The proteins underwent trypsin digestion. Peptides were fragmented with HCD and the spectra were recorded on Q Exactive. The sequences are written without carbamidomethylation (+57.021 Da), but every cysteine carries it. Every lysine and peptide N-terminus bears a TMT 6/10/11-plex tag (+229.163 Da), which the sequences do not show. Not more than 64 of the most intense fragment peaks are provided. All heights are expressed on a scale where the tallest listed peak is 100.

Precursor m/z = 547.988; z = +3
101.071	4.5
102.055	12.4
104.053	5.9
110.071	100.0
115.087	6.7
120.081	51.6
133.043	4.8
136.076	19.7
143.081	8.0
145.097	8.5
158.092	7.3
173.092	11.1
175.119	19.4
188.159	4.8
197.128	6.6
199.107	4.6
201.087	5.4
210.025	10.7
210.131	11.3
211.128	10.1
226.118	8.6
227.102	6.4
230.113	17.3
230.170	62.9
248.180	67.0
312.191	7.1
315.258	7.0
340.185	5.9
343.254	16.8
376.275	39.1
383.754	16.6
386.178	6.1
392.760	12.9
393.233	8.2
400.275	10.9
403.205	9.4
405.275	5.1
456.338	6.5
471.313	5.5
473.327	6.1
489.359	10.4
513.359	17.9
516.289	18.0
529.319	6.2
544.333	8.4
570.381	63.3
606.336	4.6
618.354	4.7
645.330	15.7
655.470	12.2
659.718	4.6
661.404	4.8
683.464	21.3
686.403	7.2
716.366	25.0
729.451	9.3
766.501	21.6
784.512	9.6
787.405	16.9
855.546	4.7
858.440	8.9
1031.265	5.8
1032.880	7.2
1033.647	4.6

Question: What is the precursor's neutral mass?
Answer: 1640.942 Da = 3 × (m/z − 1.00728).

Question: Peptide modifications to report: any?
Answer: No, there is none to report.

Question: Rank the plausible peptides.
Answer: LLGGITAAAELNNR
Probability: 99%
Other candidates: n/a

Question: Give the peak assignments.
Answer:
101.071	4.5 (none)
102.055	12.4 (E immonium)
104.053	5.9 (none)
110.071	100.0 (none)
115.087	6.7 (none)
120.081	51.6 (none)
133.043	4.8 (none)
136.076	19.7 (none)
143.081	8.0 (none)
145.097	8.5 (none)
158.092	7.3 (y(1)-NH3)
173.092	11.1 (none)
175.119	19.4 (y(1))
188.159	4.8 (none)
197.128	6.6 (none)
199.107	4.6 (none)
201.087	5.4 (none)
210.025	10.7 (none)
210.131	11.3 (none)
211.128	10.1 (none)
226.118	8.6 (none)
227.102	6.4 (none)
230.113	17.3 (none)
230.170	62.9 (intact tag)
248.180	67.0 (none)
312.191	7.1 (none)
315.258	7.0 (a(1))
340.185	5.9 (none)
343.254	16.8 (b(1))
376.275	39.1 (none)
383.754	16.6 (none)
386.178	6.1 (y(3)-NH3)
392.760	12.9 (none)
393.233	8.2 (none)
400.275	10.9 (none)
403.205	9.4 (y(3))
405.275	5.1 (none)
456.338	6.5 (b(2))
471.313	5.5 (none)
473.327	6.1 (none)
489.359	10.4 (none)
513.359	17.9 (b(3))
516.289	18.0 (y(4))
529.319	6.2 (none)
544.333	8.4 (none)
570.381	63.3 (b(4))
606.336	4.6 (none)
618.354	4.7 (none)
645.330	15.7 (y(5))
655.470	12.2 (a(5))
659.718	4.6 (none)
661.404	4.8 (none)
683.464	21.3 (b(5))
686.403	7.2 (none)
716.366	25.0 (y(6))
729.451	9.3 (none)
766.501	21.6 (b(6)-H2O)
784.512	9.6 (b(6))
787.405	16.9 (y(7))
855.546	4.7 (b(7))
858.440	8.9 (y(8))
1031.265	5.8 (none)
1032.880	7.2 (none)
1033.647	4.6 (none)

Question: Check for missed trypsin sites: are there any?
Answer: None.

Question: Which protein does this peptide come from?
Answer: Protein diaphanous homolog 2 (Diaph2, O70566), residues 293 to 306.